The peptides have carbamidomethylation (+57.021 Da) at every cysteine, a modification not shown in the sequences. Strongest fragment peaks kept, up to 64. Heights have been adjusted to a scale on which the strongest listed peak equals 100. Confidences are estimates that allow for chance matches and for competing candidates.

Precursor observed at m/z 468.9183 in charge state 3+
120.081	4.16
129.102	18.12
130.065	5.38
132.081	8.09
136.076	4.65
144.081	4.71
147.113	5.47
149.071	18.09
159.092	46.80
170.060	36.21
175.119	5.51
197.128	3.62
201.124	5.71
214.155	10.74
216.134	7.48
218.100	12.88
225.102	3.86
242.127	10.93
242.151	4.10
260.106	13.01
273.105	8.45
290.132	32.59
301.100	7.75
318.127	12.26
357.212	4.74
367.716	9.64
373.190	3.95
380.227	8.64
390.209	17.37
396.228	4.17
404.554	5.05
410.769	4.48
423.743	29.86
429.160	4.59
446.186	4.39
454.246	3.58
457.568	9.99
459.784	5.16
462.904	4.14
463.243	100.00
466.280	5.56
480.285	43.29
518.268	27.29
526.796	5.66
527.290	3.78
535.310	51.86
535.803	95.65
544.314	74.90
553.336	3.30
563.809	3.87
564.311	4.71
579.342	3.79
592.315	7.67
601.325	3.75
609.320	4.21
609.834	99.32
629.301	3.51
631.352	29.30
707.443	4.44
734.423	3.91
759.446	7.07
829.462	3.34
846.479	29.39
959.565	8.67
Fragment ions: 159.09 = immonium W; 175.12 = y(1); 201.12 = int IS; 214.16 = int QI-CO; 216.13 = int SK; 242.15 = int QI; 260.11 = int MQ; 290.13 = a(2); 318.13 = b(2); 373.19 = int MQI; 380.23 = y(6)^2; 390.21 = y(3); 423.74 = y(7)^2; 429.16 = b(3)-NH3; 446.19 = b(3); 463.24 = precursor-NH3^3; 480.29 = y(8)^2; 518.27 = y(4); 535.31 = y(9)-H2O^2; 535.80 = y(9)-NH3^2; 544.31 = y(9)^2; 601.33 = y(10)-NH3^2; 609.83 = y(10)^2; 631.35 = y(5); 759.45 = y(6); 846.48 = y(7); 959.57 = y(8)
Top candidate: WMQISKLQSQR
Confidence: 99%
Close rivals: -
PTMs: none
Chemical formula: C61H101N19O17S
Monoisotopic mass: 1403.7344 Da
Precursor error: -0.9 ppm
Intensity explained: 75%
Measured neutral mass: 1403.733 Da
Residues the ladder does not order: S9-Q10

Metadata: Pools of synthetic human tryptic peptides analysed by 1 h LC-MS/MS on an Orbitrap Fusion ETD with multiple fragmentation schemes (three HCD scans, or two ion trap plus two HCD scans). Experimental condition: run type: standard. Spectra were acquired by HCD fragmentation. Material: synthetic peptides.